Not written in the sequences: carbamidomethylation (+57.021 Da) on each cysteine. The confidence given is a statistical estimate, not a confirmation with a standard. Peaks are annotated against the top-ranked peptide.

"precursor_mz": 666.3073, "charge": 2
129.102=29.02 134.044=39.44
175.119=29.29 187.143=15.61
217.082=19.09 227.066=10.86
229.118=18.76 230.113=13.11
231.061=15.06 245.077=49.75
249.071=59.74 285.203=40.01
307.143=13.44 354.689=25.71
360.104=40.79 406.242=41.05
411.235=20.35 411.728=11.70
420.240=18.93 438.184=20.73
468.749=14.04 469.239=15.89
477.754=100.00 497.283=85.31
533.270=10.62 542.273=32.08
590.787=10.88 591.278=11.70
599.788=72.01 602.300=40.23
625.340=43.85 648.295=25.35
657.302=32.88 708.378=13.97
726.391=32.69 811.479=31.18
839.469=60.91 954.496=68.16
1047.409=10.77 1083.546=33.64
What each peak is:
477.75 b8^2
497.28 b4
599.79 b10^2
954.50 b8
839.47 b7
249.07 y2
245.08 int. DE
625.34 b5
360.10 y3-18
285.20 b2
134.04 y1
1083.55 b9
657.30 p-18^2
726.39 b6
542.27 b9^2
811.48 a7
354.69 b6-18^2
411.24 b7-18^2
217.08 int. DE-28
420.24 b7^2
229.12 int. LD
469.24 b8-17^2
231.06 y2-18
468.75 b8-18^2
708.38 b6-18
230.11 int. QT
591.28 b10-17^2
411.73 b7-17^2
590.79 b10-18^2
227.07 int. DE-18
1047.41 y9
533.27 b9-18^2
Candidates:
* RKPDQTLDEDD 0.99
Chemical formula: C53H86N16O24
Error: -0.0 ppm
Cleavages seen: 8 of 10
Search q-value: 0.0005
Protein's organism: Mus musculus
Termini: one end was not made by the enzyme

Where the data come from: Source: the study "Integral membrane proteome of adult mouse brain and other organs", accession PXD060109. organism=Mus musculus. Digestion was done with trypsin.